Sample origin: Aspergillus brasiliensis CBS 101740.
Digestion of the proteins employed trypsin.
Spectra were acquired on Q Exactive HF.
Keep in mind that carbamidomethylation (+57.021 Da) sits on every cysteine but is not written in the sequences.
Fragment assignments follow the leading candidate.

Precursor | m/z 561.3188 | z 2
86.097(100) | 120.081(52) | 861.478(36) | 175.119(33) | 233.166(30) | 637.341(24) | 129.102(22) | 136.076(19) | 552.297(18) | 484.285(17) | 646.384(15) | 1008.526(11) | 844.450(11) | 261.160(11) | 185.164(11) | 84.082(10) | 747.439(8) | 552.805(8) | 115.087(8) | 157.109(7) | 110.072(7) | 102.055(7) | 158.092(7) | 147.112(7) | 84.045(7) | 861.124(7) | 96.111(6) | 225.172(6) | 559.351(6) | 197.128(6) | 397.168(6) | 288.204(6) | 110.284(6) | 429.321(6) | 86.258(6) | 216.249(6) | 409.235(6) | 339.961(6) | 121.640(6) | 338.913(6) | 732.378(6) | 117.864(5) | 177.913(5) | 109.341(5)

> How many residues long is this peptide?
It has 10 residues.

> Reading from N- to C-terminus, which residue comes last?
Arginine [R].

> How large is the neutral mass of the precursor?
Subtract 1.00728 from the m/z and multiply the result by 2: 1120.623 Da.

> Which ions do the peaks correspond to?
175.119 (y1 +R); 288.204 (y2 +L); 559.351 (y5 +GTL); 646.384 (y6 +S); 747.439 (y7 +T); 861.478 (y8 +N); 261.160 (b2 +IF); 157.109 (y1-H2O); 158.092 (y1-NH3); 844.450 (y8-NH3); 233.166 (a2); 552.805 (precursor-NH3²⁺); 86.097 (imm L/I); 120.081 (imm F)

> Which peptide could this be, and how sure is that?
{"IFNTSGTLLR": "99%"}